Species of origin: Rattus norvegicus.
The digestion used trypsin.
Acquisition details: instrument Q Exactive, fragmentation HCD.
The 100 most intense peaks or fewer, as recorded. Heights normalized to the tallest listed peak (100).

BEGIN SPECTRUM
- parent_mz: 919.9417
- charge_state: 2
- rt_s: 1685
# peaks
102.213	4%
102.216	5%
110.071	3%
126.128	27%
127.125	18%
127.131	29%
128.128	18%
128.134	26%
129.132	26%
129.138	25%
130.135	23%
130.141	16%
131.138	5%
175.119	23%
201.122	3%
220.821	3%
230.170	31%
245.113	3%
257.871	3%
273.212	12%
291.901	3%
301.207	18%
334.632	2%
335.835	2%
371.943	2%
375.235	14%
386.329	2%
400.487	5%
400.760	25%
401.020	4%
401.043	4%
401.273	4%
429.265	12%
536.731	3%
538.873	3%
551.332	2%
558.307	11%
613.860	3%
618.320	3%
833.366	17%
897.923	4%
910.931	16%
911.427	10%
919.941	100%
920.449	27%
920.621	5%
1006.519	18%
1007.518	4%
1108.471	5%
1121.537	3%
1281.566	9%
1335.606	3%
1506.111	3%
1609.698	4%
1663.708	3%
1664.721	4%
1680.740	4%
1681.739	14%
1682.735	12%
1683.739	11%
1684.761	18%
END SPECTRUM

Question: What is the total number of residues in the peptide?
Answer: Number of residues: 14.

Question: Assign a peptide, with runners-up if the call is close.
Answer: (+229.16)-AQEC(+57.02)DSSTLNESIR
Conf.: very high, 99%
Could also be: nothing close

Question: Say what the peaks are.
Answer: 126.128 -> reporter, 127.125 -> reporter, 127.131 -> reporter, 128.128 -> reporter, 128.134 -> reporter, 129.132 -> reporter, 129.138 -> reporter, 130.135 -> reporter, 130.141 -> reporter, 131.138 -> reporter, 175.119 -> y1, 201.122 -> int SI, 230.170 -> intact tag, 273.212 -> a1, 301.207 -> b1, 375.235 -> y3, 401.273 -> a2, 429.265 -> b2, 558.307 -> b3, 618.320 -> y5, 833.366 -> b5, 910.931 -> precursor-H2O^2+, 911.427 -> precursor-H2O^2+ 13C, 919.941 -> precursor^2+, 920.449 -> precursor^2+ 13C, 1006.519 -> y9, 1007.518 -> y9 13C, 1108.471 -> b8, 1121.537 -> y10, 1281.566 -> y11, 1335.606 -> b10

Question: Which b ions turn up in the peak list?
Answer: b1, b2, b3, b5, b8 and b10.

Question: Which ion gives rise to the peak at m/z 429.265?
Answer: Identity of m/z 429.265: b2 - the first 2 residues (AQ), charge 1+.